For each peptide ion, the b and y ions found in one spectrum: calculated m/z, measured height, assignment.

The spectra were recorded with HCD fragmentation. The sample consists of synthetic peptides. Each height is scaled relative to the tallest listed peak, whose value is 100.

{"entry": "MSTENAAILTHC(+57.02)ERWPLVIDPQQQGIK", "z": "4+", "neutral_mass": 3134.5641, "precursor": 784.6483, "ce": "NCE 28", "peaks": [[147.113, 10, "y1"], [219.080, 24, "b2"], [260.197, 2, "y2"], [317.218, 9, "y3"], [320.127, 2, "b3"], [399.727, 25, "y7²⁺"], [445.277, 6, "y4"], [449.170, 1, "b4"], [457.241, 2, "y8²⁺"], [513.783, 1, "y9²⁺"], [573.336, 6, "y5"], [634.250, 1, "b6"], [668.385, 2, "y12²⁺"], [701.394, 6, "y6"], [702.030, 5, "y17³⁺"], [735.713, 2, "y18³⁺"], [773.407, 6, "y19³⁺"], [798.447, 100, "y7"], [811.102, 4, "y20³⁺"], [834.781, 9, "y21³⁺"], [839.475, 4, "y14²⁺"], [858.460, 6, "y22³⁺"], [896.474, 18, "y23³⁺"], [903.997, 5, "y15²⁺"], [913.474, 21, "y8"], [939.489, 9, "y24³⁺"], [959.465, 2, "b25³⁺"], [973.171, 18, "y25³⁺"], [984.012, 11, "y16²⁺"], [997.160, 5, "b26³⁺"], [1002.182, 25, "y26³⁺"], [1026.558, 18, "y9"], [1052.542, 15, "y17²⁺"], [1055.514, 6, "b18²⁺"], [1103.065, 18, "y18²⁺"], [1125.626, 6, "y10"], [1159.607, 20, "y19²⁺"], [1169.562, 8, "b11"], [1216.149, 10, "y20²⁺"], [1251.668, 6, "y21²⁺"], [1287.187, 2, "y22²⁺"], [1335.763, 6, "y12"], [1344.208, 2, "y23²⁺"]]}

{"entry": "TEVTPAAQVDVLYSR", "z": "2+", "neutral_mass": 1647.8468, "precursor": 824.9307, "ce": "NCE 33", "peaks": [[175.119, 3, "y1"], [231.098, 74, "b2"], [262.151, 5, "y2"], [330.166, 25, "b3"], [425.214, 7, "y3"], [431.214, 16, "b4"], [538.298, 8, "y4"], [599.304, 1, "b6"], [609.828, 42, "y11²⁺"], [637.367, 17, "y5"], [660.351, 10, "y12²⁺"], [752.394, 17, "y6"], [851.462, 16, "y7"], [979.521, 18, "y8"], [1050.558, 20, "y9"], [1121.595, 12, "y10"], [1218.648, 100, "y11"], [1319.695, 16, "y12"], [1418.764, 5, "y13"]]}

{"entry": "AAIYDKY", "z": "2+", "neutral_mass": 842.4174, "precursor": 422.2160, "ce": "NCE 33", "peaks": [[143.081, 51, "b2"], [182.081, 8, "y1"], [256.166, 8, "b3"], [294.637, 1, "y4²⁺"], [310.176, 100, "y2"], [351.179, 7, "y5²⁺"], [425.203, 71, "y3"], [588.266, 89, "y4"], [701.350, 21, "y5"], [772.388, 7, "y6"]]}

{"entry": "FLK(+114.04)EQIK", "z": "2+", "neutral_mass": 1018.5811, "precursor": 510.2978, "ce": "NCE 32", "peaks": [[147.113, 25, "y1"], [260.197, 10, "y2"], [261.160, 14, "b2"], [380.222, 6, "y5²⁺"], [388.255, 8, "y3"], [436.764, 22, "y6²⁺"], [503.298, 13, "b3"], [517.298, 27, "y4"], [632.340, 4, "b4"], [759.436, 100, "y5"], [872.520, 26, "y6"]]}